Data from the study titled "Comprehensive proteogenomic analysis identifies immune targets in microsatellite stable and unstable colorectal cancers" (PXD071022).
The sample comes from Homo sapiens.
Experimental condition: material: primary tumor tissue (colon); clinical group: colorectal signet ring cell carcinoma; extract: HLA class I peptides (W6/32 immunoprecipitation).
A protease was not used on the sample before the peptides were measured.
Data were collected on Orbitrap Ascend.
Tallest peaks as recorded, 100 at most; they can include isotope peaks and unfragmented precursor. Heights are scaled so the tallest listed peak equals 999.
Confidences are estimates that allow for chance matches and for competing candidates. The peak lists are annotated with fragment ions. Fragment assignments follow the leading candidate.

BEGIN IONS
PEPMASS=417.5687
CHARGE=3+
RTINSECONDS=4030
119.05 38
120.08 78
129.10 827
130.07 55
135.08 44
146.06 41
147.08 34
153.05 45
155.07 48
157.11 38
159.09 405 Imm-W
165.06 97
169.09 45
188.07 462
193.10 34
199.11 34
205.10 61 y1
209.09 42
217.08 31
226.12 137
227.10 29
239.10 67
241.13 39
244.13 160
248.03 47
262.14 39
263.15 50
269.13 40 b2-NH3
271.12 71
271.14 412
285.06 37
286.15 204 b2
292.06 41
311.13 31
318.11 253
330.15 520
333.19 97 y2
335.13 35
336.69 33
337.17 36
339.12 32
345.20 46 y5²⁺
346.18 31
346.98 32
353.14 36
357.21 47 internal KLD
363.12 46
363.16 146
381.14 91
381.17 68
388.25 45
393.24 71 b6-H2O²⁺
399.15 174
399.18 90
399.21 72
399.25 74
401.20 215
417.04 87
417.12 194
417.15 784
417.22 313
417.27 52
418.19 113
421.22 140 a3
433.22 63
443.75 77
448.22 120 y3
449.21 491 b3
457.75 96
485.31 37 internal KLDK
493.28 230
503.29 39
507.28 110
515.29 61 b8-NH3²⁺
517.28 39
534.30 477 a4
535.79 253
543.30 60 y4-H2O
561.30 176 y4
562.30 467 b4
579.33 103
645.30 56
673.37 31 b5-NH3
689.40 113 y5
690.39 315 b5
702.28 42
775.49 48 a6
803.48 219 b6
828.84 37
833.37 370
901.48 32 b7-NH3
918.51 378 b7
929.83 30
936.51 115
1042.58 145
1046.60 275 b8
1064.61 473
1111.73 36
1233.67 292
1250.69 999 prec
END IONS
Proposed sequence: REYLKLDKW (confidence 0.99)
Mods: none; Molecular formula: C59H91N15O15; Explained intensity: 37%; Cleavages seen: 7 of 8; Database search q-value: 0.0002; Protein: CCR4-NOT transcription complex subunit 1 (CNOT1, A5YKK6); Position in protein: 592-600; Protein's organism: Homo sapiens; Measured neutral mass: 1249.684 Da; Residues whose order the peaks leave open: R1-E2